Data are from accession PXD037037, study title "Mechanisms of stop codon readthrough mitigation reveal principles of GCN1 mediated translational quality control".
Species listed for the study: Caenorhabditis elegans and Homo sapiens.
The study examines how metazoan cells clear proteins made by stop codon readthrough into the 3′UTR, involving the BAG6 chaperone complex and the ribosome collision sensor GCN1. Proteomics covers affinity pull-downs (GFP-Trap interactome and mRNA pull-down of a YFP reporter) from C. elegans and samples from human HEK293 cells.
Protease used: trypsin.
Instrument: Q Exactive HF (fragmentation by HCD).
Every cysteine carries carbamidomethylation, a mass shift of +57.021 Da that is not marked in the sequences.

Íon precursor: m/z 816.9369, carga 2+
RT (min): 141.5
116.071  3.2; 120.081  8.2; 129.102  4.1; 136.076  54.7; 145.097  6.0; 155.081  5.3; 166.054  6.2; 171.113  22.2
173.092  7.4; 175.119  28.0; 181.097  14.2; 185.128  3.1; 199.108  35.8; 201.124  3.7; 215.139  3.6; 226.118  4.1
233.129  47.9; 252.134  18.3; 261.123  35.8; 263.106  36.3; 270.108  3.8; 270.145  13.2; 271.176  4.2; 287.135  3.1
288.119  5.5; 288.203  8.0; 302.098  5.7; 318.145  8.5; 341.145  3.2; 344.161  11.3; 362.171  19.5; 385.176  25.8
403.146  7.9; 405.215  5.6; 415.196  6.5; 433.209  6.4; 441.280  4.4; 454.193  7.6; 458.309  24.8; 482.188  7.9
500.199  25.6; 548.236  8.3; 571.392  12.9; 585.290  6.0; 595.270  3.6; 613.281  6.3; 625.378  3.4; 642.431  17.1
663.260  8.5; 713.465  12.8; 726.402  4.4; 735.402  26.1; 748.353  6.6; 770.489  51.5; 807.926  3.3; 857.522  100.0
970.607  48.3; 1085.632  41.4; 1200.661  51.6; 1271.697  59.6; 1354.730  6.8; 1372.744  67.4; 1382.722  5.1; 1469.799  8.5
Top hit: YPTADDLSGAAIGLLR, probability 0.99
PTMs: none
Formula: C72H117N19O24
Monoisotopic mass: 1631.8519 Da
Intensity explained: 87%
Measured neutral mass: 1631.859 Da
Fragment assignments: imm. Y 136.076, internal-TA-CO 145.097, internal-TA-H2O 155.081, internal-IG 171.113, internal-TA 173.092, y1 175.119, internal-PT-H2O 181.097, internal-AI 185.128, internal-PT 199.108, internal-LS 201.124, a2 233.129, internal-PTA-H2O 252.134, b2 261.123, internal-TAD-H2O 270.108, internal-PTA 270.145, y2-NH3 271.176, internal-SGAA 287.135, internal-TAD 288.119, y2 288.203, internal-ADD 302.098, b3-H2O 344.161, b3 362.171, internal-TADD 403.146, a4 405.215, b4-H2O 415.196, b4 433.209, y4-NH3 441.280, y4 458.309, internal-PTADD 500.199, b5 548.236, y5 571.392, internal-PTADDL 613.281, y6 642.431, b6 663.260, y7 713.465, y15-H2O++ 726.402, y15++ 735.402, y8 770.489, p-H2O++ 807.926, y9 857.522, y10 970.607, y11 1085.632, y12 1200.661, y13 1271.697, y14-H2O 1354.730, y14 1372.744, y15 1469.799